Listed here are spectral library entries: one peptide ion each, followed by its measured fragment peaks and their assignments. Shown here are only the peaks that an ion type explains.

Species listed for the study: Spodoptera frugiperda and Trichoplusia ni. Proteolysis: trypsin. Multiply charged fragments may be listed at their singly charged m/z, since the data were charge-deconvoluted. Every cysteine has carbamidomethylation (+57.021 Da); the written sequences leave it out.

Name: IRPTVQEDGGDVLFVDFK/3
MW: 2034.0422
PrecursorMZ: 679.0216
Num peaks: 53
120.081 48 F immonium
129.102 27 y1-H2O
130.086 12 y1-NH3
147.113 32 y1
171.113 6 internal PT-CO
173.056 8 internal DG
181.097 7 internal PT-H2O
185.165 9 internal VL-CO
187.108 11 internal DV-CO
199.108 9 internal PT
213.160 8 internal VL
215.103 8 internal DV
219.149 10 internal FV-CO
228.134 6 internal VQ
230.077 19 internal DGG
233.165 15 internal LF-CO
247.144 8 internal FV
253.166 80 b2-NH3
258.109 8 internal QE
261.160 21 internal LF
270.192 62 b2
276.171 9 y2-H2O
294.181 100 y2
328.186 7 internal DVL
329.146 6 internal GGDV
345.104 18 internal DGGD
360.228 7 internal VLF
362.171 28 internal FVD
409.208 50 y3
426.235 6 internal PTVQ
450.282 10 b4-H2O
468.294 32 b4
475.257 14 internal DVLF
508.278 36 y4
539.367 41 a5
549.351 6 b5-H2O
567.361 75 b5
655.345 70 y5
667.425 16 a6
695.420 67 b6
768.429 63 y6
796.468 13 a7
824.463 26 b7
867.499 20 y7
939.488 25 b8
982.526 9 y8
1039.548 8 y9
1053.537 7 b10
1096.569 18 y10
1150.543 27 b11-H2O
1168.559 73 b11
1211.597 10 y11
1267.630 10 b12
P(correct): 0.99

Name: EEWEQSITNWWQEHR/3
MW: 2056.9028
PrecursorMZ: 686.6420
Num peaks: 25
110.072 11 H immonium
159.092 100 W immonium
173.129 10 internal SI-CO
175.119 29 y1
198.087 4 internal QS-H2O
201.123 7 internal SI
216.099 10 internal QS
231.097 16 a2
241.081 9 b2-H2O
259.092 8 b2
288.134 4 internal EW-CO
312.178 20 y2
316.130 12 internal EW
427.161 12 b3-H2O
441.224 10 y3
569.279 22 y4
738.336 5 y5-NH3
755.357 33 y5
941.437 16 y6
1055.479 9 y7
1139.505 3 y8-NH3
1156.527 33 y8
1269.616 4 y9
1356.645 6 y10
1466.681 9 y11-H2O
P(correct): 0.99

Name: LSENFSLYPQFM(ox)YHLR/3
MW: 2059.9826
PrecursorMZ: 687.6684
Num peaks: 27
110.071 59 H immonium
120.081 65 F immonium
136.076 84 Y immonium
173.128 45 a2
175.119 36 y1
183.113 16 b2-H2O
189.087 7 internal SE-CO
199.071 8 internal SE-H2O
201.123 33 b2
217.080 12 internal SE
226.083 8 internal EN-H2O
226.118 24 internal PQ
234.124 9 internal NF-CO
244.092 10 internal EN
261.124 8 internal YP
262.118 11 internal NF
288.203 12 y2
312.154 9 b3-H2O
588.325 11 y4
735.360 8 y5
818.429 20 y6-CH4SO
882.427 20 y6
1010.483 8 y7
1043.541 98 y8-CH4SO
1107.538 100 y8
1206.603 16 y9-CH4SO
1270.606 18 y9
P(correct): 0.99

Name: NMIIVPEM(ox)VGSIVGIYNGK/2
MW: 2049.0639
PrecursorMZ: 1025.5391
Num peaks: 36
129.102 3 y1-H2O
136.076 4 Y immonium
147.113 3 y1
199.180 4 internal II-CO
204.134 5 y2
213.160 2 internal IV
218.096 19 a2
227.102 4 internal PE
227.175 6 internal II
245.132 3 internal MI
246.091 51 b2
301.151 3 y3-NH3
318.177 6 y3
331.179 10 a3
342.147 5 b3-NH3
359.174 100 b3
374.137 12 internal PEM(ox)
455.232 3 b4-NH3
464.213 3 y4-NH3
472.259 21 b4
473.204 7 internal VPEM(ox)
481.241 13 y4
530.227 4 internal PEM(ox)VG
594.325 3 y5
617.260 3 internal PEM(ox)VGS
634.315 2 y6-NH3
651.346 18 y6
750.415 13 y7
863.500 3 y8
950.529 2 y9
1007.547 12 y10
1106.626 2 y11
1189.661 2 y12-CH4SO
1415.752 26 y14-CH4SO
1479.752 17 y14
1578.813 3 y15
P(correct): 0.99